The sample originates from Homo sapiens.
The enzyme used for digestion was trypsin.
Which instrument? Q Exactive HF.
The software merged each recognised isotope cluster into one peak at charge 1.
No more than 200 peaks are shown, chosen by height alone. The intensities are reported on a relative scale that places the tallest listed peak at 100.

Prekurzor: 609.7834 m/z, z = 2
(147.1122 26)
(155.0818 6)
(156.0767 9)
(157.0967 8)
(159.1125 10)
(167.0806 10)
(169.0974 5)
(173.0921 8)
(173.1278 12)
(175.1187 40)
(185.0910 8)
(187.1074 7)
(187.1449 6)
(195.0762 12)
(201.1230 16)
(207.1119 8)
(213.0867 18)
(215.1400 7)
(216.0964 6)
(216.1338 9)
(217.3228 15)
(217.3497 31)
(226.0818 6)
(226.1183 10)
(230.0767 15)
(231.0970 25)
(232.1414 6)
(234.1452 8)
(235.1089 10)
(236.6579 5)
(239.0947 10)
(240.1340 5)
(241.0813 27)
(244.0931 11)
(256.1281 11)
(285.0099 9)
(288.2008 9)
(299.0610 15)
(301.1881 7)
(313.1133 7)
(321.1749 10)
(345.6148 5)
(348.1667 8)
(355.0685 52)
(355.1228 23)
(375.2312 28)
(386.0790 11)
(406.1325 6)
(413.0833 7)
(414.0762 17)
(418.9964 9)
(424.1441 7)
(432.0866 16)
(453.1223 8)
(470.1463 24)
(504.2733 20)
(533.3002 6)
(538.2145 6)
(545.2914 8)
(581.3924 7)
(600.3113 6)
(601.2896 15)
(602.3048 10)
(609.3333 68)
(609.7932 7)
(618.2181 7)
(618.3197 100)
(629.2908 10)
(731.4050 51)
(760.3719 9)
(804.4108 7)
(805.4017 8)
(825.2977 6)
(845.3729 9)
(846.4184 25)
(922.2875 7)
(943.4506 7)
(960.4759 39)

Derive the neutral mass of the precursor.
1217.552 Da, found by subtracting 1.00728 from the m/z and multiplying the difference by 2.

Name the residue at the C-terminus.
The residue is arginine (R).

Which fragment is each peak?
| m/z | ion |
|---|---|
| 175.1187 | y1 +R |
| 288.2008 | y2 +I |
| 375.2312 | y3 +S |
| 504.2733 | y4 +E |
| 618.3197 | y5 +N |
| 731.4050 | y6 +I |
| 846.4184 | y7 +D |
| 960.4759 | y8 +N |
| 600.3113 | y5-H2O |
| 601.2896 | y5-NH3 |
| 943.4506 | y8-NH3 |
| 241.0813 | b2-H2O |
| 355.1228 | b3-H2O |
| 470.1463 | b4-H2O |
| 231.0970 | a2 |
| 173.1278 | internal SI-CO |
| 201.1230 | internal SI |
| 216.0964 | internal EN-CO |
| 226.0818 | internal EN-H2O |
| 230.0767 | internal ND |
| 244.0931 | internal EN |

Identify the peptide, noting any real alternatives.
#1 EENDINESIR - 0.99

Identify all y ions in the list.
y1, y2, y3, y4, y5, y6, y7 and y8.

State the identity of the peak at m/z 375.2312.
The signal at m/z 375.2312 corresponds to y3, namely the last 3 residues (SIR), charge 1+.

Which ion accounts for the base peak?
The peak at m/z 618.3197 comes from y5, that is, the last 5 residues (NESIR), charge 1+.